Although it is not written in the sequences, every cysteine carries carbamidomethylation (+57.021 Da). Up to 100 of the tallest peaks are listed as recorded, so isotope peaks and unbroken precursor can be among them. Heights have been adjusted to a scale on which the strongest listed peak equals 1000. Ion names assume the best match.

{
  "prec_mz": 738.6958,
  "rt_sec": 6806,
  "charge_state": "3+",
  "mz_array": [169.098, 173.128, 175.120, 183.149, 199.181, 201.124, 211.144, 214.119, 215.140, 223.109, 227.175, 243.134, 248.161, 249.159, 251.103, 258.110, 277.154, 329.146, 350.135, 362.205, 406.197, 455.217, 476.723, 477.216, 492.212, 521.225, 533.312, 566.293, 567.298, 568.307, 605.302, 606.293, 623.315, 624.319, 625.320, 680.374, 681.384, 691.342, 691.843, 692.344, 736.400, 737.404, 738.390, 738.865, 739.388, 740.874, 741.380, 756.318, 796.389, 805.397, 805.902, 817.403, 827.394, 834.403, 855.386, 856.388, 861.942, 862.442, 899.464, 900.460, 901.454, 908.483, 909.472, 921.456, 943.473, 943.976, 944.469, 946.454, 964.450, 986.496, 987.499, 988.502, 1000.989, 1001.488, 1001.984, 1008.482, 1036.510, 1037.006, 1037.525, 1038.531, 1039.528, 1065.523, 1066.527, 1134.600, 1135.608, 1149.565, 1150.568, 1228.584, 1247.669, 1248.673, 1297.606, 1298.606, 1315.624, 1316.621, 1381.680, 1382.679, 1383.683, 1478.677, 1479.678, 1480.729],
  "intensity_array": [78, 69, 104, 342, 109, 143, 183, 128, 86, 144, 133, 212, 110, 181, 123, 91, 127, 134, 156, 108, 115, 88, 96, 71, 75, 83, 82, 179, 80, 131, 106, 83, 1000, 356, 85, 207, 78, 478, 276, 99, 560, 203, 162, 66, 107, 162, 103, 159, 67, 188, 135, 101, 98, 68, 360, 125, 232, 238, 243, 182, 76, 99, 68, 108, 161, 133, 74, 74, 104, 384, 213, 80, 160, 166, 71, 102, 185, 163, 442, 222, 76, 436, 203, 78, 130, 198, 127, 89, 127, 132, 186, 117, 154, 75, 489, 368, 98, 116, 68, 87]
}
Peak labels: none made
Likeliest peptide: no reliable match

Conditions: For digestion, trypsin was used.